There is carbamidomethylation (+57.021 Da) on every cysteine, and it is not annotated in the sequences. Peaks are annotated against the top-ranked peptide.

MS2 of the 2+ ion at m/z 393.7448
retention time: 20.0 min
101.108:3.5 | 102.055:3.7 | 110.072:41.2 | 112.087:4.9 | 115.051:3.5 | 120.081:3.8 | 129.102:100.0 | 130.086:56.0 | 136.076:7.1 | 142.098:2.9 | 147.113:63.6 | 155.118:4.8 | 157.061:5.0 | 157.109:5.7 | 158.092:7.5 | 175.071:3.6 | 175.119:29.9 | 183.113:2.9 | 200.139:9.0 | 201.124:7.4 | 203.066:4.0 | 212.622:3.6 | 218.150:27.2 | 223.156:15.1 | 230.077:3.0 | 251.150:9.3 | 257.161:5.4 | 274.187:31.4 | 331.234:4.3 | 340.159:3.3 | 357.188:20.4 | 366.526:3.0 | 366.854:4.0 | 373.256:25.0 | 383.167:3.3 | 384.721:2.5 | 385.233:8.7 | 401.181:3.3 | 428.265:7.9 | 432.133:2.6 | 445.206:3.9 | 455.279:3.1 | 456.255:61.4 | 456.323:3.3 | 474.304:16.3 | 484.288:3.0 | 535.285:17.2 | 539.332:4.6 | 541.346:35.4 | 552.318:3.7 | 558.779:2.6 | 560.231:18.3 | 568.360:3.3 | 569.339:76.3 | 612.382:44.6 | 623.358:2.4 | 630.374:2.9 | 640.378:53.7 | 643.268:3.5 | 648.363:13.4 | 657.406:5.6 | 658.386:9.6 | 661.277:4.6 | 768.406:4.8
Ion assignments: y1-H2O+ (129.102), b5+ (569.339), y1+ (147.113), b4+ (456.255), y1-NH3+ (130.086), b6+ (640.378), a6+ (612.382), a5+ (541.346), y2+ (218.150), b3+ (357.188), y2-H2O+ (200.139), p-NH3++ (385.233), a4+ (428.265), y2-NH3+ (201.124), immonium R-NH3 (112.087), y3+ (331.234), b5-NH3+ (552.318), immonium E (102.055), immonium K (101.108), b3-NH3+ (340.159)
First choice: RAEVLAK - 98%
PTMs: none
Elemental formula: C34H63N11O10
Calculated monoisotopic mass: 785.4759 Da
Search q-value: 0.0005
Measured neutral mass: 785.475 Da

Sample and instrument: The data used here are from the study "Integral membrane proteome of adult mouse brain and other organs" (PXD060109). The analysed material came from Mus musculus. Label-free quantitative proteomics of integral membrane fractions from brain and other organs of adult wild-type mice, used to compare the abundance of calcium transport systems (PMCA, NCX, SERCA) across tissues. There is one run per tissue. Experimental condition: genotype: wild type; material: kidney; extract: integral membrane fraction (carbonate-extracted); time: adult. Enzyme: trypsin.